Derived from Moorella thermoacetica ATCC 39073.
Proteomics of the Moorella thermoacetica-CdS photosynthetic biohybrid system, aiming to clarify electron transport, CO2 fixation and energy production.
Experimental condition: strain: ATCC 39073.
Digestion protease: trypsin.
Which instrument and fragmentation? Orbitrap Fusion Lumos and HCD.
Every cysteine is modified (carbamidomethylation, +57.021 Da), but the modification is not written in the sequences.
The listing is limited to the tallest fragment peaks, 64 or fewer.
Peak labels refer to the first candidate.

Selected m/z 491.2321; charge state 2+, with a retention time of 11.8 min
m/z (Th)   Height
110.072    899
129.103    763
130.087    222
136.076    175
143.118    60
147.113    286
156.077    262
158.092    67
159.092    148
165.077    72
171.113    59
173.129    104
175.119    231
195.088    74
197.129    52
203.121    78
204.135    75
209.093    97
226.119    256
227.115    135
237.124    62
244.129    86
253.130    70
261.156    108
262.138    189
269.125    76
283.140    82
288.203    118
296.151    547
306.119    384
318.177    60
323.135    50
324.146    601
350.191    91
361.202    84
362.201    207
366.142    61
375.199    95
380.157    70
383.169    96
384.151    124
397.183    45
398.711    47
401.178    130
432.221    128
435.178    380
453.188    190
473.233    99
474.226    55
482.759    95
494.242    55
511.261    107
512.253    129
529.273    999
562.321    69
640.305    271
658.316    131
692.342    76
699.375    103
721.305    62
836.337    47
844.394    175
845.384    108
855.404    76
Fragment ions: 110.07: Imm-H; 129.10: y1-H2O; 130.09: y1-NH3; 147.11: y1; 159.09: Imm-W; 244.13: y2-NH3; 261.16: y2; 269.13: internal PGGG; 296.15: a2; 318.18: y3; 324.15: b2; 375.20: y4; 383.17: internal PGGGN; 432.22: y5; 435.18: b3-H2O; 453.19: b3; 529.27: y6; 640.31: y7-H2O; 658.32: y7; 721.31: b7; 844.39: y8
Possible sequences:
- HWEPGGGNK (99%)
Mods: none | Molecular formula: C43H60N14O13 | Theoretical neutral mass: 980.4464 Da